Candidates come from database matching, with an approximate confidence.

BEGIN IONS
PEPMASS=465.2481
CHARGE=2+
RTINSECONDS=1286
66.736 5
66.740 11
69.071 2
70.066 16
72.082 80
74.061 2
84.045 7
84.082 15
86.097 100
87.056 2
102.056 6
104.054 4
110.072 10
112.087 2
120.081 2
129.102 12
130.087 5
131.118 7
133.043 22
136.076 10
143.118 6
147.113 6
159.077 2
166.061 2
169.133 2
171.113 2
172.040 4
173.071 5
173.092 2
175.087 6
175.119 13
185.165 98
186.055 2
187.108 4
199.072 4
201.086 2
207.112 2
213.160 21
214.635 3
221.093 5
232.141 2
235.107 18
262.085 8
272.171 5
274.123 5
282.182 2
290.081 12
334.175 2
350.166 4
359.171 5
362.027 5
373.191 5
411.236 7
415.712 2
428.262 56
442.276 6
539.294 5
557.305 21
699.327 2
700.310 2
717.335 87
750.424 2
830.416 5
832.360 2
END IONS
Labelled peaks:
70.07 → P immonium
72.08 → V immonium
84.05 → E-H2O immonium
86.10 → L/I immonium
102.06 → E immonium
112.09 → R-NH3 immonium
133.04 → C(cam) immonium
175.12 → y1
185.17 → a2
213.16 → b2
214.64 → y4++
232.14 → y2
262.09 → internal C(cam)E-CO
274.12 → internal IC(cam)
290.08 → internal C(cam)E
350.17 → y6-H2O++
359.17 → y6++
373.19 → b3
411.24 → y4-NH3
415.71 → y7++
428.26 → y4
539.29 → y5-H2O
557.31 → y5
699.33 → y6-H2O
700.31 → y6-NH3
717.34 → y6
830.42 → y7
Candidate: VIC(cam)EPVGR, 99%
Modified residues: carbamidomethylation on C3
Molecular formula: C39H68N12O12S
Calculated mass: 928.4800 Da
Precursor mass error: +1.7 ppm
Intensity explained: 76%
Backbone bonds with an ion: 6 of 7
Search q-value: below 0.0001
Protein: Peptide deformylase (def, A1AZR4)
Taxon: Paracoccus denitrificans
Order not shown by the fragments: P5-V6

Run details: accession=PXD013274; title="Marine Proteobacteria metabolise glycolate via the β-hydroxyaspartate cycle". The sample is from Paracoccus denitrificans PD1222. The sample: strain: PD1222; material: cells; time: mid-exponential phase; extract: SDS lysate, tryptic peptides (SP3). Peptides were generated by digestion with trypsin. Instrument = Q Exactive.